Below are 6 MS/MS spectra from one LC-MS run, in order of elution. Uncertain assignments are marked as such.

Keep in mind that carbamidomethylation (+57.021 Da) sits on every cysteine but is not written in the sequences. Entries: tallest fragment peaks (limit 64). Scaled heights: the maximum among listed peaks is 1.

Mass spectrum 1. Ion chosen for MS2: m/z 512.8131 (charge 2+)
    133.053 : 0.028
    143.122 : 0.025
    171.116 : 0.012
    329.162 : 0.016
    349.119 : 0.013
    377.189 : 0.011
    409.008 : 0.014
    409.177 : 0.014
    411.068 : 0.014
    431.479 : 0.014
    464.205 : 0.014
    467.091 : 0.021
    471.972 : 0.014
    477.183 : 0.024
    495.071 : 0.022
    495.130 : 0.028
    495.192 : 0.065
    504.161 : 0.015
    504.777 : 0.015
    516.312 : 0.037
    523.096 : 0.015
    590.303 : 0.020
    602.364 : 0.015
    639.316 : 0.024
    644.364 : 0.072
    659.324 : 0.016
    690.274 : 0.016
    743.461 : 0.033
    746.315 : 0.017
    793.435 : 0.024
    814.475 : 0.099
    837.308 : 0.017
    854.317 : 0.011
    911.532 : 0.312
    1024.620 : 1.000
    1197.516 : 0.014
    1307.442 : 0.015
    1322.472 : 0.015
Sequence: IPAVQELVR
Confidence in the match: favoured, 65%
Annotated peaks: parent 1024.620, y8 911.532, y7 814.475, y5 644.364, y4 516.312

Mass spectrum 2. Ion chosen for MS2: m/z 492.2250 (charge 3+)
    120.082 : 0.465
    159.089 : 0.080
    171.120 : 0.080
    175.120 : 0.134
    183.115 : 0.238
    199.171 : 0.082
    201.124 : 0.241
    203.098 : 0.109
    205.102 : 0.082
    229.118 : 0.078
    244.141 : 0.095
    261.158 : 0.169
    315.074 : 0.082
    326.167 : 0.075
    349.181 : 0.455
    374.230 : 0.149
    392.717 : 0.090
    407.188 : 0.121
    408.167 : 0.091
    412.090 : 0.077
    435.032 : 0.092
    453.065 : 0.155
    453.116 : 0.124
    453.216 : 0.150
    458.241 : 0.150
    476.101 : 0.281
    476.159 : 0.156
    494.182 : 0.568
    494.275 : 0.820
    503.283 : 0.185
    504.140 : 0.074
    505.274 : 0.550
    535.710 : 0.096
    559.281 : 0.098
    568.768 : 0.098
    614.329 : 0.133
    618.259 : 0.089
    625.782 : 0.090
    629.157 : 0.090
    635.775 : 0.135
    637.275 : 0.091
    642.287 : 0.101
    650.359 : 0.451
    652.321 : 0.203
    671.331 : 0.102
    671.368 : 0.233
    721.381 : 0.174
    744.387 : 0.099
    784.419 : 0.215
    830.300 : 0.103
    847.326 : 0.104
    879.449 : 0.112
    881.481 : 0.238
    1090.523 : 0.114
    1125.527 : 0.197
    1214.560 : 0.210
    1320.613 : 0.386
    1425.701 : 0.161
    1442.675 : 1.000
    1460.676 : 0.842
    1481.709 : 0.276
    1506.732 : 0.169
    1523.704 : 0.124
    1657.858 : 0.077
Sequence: no peptide assigned

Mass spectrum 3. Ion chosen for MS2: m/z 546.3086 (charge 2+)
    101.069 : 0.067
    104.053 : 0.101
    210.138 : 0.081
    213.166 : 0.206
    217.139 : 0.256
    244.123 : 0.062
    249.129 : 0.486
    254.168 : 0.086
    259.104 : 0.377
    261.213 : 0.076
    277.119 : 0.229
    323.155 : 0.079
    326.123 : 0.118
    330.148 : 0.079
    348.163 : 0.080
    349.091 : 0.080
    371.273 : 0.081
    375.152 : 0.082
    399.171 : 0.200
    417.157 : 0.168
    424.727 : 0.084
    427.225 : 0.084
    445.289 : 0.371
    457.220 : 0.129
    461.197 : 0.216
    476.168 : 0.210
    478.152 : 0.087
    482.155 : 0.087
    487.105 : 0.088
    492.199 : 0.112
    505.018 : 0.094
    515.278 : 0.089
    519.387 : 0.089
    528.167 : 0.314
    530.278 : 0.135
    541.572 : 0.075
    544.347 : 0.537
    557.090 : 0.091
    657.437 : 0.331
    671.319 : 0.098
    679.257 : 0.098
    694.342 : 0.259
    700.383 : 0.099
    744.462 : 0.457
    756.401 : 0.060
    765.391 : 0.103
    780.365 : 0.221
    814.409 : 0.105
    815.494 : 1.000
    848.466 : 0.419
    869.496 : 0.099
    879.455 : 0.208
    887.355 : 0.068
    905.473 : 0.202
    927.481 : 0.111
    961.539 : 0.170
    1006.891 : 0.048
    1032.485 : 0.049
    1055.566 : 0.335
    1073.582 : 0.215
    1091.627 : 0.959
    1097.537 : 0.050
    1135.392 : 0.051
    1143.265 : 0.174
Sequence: EFASLVANIK
Confidence in the match: favoured, 80%
Annotated peaks: y8 815.494, y5 544.347, y7 744.462, y6 657.437, b2 277.119, b8-H2O 814.409, b3-H2O 330.148

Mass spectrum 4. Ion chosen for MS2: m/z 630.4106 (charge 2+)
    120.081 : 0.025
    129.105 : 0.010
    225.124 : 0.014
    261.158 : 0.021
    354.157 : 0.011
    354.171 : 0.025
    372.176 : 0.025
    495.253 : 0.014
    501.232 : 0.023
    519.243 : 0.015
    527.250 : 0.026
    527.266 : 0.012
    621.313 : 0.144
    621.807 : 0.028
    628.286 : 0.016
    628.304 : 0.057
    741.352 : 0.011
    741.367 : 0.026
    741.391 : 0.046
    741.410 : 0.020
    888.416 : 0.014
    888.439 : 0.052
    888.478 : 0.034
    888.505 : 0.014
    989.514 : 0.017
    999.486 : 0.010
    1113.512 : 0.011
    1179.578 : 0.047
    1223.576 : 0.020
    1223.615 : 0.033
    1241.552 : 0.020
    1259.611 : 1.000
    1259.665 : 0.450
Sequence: no reliable match

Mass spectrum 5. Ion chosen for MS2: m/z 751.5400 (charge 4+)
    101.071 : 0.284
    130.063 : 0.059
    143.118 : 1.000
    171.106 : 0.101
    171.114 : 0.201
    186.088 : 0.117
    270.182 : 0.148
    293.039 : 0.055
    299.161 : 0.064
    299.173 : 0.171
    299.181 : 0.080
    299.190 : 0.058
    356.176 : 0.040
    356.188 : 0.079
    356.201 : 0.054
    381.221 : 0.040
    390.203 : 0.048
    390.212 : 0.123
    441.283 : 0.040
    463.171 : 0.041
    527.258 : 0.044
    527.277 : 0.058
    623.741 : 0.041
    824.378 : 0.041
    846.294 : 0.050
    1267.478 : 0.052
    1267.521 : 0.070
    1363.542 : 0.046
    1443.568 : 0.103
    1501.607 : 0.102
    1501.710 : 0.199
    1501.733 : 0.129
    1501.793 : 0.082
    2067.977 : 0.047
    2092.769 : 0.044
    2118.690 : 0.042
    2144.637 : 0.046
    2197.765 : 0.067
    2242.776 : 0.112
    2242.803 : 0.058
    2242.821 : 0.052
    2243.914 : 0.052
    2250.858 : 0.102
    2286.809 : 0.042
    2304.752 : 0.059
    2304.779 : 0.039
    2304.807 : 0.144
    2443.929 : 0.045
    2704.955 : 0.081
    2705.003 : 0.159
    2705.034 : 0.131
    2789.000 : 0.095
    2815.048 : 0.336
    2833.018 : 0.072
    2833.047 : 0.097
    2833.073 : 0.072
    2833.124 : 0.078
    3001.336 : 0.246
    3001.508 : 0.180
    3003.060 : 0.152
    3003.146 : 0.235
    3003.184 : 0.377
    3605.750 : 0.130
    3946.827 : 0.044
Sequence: no peptide assigned

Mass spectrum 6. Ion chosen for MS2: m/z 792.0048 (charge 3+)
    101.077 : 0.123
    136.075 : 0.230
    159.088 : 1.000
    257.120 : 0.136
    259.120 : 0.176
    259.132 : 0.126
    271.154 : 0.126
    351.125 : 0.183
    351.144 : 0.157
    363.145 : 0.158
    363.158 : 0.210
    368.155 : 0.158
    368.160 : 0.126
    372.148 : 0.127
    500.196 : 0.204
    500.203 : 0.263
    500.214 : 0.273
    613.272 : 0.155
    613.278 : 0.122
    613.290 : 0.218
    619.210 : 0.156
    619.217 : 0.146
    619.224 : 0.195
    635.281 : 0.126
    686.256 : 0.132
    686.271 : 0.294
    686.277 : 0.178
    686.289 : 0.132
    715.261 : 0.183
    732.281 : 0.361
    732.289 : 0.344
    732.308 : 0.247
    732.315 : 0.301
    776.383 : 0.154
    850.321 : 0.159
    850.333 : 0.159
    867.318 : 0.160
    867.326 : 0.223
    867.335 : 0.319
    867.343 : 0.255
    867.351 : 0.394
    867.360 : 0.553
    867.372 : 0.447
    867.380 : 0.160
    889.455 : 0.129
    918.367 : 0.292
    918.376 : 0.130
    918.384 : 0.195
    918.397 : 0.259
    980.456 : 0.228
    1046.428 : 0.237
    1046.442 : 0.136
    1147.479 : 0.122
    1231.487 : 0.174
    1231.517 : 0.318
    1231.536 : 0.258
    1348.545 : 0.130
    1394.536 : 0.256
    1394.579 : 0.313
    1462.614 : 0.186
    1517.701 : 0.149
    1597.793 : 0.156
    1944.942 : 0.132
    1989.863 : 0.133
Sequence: none found

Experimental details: Source organism: Gossypium hirsutum. Experimental condition: material: cottonseed meal protein isolate; treatment: gossypol removal (phosphoric acid in ethanol). Protease used: trypsin. For these measurements the instrument was TripleTOF 6600.